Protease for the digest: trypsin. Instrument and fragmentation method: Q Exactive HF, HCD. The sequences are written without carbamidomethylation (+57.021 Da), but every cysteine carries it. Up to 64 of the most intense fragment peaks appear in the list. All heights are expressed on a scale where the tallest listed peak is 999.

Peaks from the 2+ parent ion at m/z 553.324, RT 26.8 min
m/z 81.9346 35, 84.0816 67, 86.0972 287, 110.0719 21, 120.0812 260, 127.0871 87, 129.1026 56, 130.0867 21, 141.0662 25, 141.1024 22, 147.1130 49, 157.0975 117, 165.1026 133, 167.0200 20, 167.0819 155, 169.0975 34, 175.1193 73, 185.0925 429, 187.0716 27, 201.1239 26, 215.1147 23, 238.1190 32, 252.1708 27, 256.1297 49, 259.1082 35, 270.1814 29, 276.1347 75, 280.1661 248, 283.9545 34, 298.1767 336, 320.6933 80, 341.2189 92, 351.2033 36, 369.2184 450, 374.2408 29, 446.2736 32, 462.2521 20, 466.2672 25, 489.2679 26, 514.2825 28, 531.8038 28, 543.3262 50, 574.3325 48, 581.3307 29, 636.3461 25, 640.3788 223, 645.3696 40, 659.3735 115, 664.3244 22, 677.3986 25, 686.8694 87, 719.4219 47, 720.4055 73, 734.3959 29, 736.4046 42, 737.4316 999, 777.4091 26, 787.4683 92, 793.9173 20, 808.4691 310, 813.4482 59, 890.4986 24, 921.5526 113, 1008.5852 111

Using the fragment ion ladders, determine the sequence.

With m/z 553.324 and charge 2+, the precursor has a neutral mass of 1104.633 Da.

y series, reading in from the C-terminus, initial value water plus a proton (19.018):
y1 175.1193: +156.1015 = R
y ion 543.3262: +368.2069 = a gap of unknown composition
y ion 640.3788: +97.0526 = P
y ion 737.4316: +97.0528 = P
y ion 808.4691: +71.0375 = A
y ion 921.5526: +113.0835 = L/I
y ion 1008.5852: +87.0326 = S
Taking the last y ion from MH+ leaves 97.06 = P

Beginning at a proton (1.007), read the b ions from the N-terminus:
b2 185.0925: +184.0852 = a gap consistent with P + S
b3 298.1767: +113.0842 = L/I
b4 369.2184: +71.0417 = A
b5 466.2672: +97.0488 = P

From these steps alone: PSLAPP{368.2069}R. I and L are not distinguished.

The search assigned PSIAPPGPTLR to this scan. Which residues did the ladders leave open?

368.2069: GPTL, 368.206 by calculation
Its calculated mass is 1104.629 Da, and the precursor gives 1104.633.

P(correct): 0.99
Fragment annotation: 175.1193 -> y1 +R, 543.3262 -> y5, 640.3788 -> y6 +P, 320.6933 -> y6(2+), 737.4316 -> y7 +P, 808.4691 -> y8 +A, 921.5526 -> y9 +I, 1008.5852 -> y10 +S, 185.0925 -> b2 +PS, 298.1767 -> b3 +I, 369.2184 -> b4 +A, 466.2672 -> b5 +P, 719.4219 -> y7-H2O, 720.4055 -> y7-NH3, 167.0819 -> b2-H2O, 280.1661 -> b3-H2O, 351.2033 -> b4-H2O, 157.0975 -> a2, 270.1814 -> a3, 341.2189 -> a4, 141.1024 -> int(AP-CO), 169.0975 -> int(AP), 201.1239 -> int(SI), 238.1190 -> int(GPT-H2O), 256.1297 -> int(GPT), 86.0972 -> immonium L/I